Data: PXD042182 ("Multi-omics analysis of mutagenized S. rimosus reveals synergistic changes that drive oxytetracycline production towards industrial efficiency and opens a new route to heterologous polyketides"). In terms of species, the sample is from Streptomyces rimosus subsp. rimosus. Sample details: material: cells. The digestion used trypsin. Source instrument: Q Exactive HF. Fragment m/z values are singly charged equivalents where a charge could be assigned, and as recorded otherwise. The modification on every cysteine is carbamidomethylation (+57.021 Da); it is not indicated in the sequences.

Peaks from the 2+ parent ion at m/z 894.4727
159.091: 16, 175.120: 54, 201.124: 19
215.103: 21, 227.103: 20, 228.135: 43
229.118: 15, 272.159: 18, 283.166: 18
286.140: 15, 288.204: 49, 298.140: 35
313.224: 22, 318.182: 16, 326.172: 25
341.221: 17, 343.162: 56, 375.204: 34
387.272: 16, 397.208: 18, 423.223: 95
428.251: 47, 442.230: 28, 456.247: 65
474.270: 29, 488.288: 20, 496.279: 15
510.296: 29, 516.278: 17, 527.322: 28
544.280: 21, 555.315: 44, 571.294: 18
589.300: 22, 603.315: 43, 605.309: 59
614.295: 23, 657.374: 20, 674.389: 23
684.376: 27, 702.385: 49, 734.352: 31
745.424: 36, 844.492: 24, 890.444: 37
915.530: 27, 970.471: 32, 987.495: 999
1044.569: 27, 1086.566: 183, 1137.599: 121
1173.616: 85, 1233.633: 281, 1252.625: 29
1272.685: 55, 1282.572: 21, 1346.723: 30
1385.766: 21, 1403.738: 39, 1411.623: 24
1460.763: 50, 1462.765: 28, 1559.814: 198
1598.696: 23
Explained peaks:
175.120 → y1
288.204 → y2
605.309 → y5
734.352 → y6
890.444 → y8
987.495 → y9
1086.566 → y10
1233.633 → y11
1346.723 → y12
1403.738 → y13
1460.763 → y14
215.103 → b2
442.230 → b5
555.315 → b6
702.385 → b7
970.471 → y9-NH3
684.376 → b7-H2O
527.322 → a6
674.389 → a7
201.124 → internal-DL-CO
228.135 → internal-LGG
229.118 → internal-DL
286.140 → internal-DLG
318.182 → internal-GLF
341.221 → internal-LGGL
343.162 → internal-DLGG
375.204 → internal-GGLF
Putative peptide: VDLGGLFVPGVEGMELR
Match probability: 99%
Molecular formula: C80H130N20O24S
Monoisotopic mass: 1786.9288 Da
Mass error: +1.2 ppm
Explained intensity: 62%
Observed mass: 1786.931 Da
Order taken from the database: V1-D2, G10-V11, G13-E15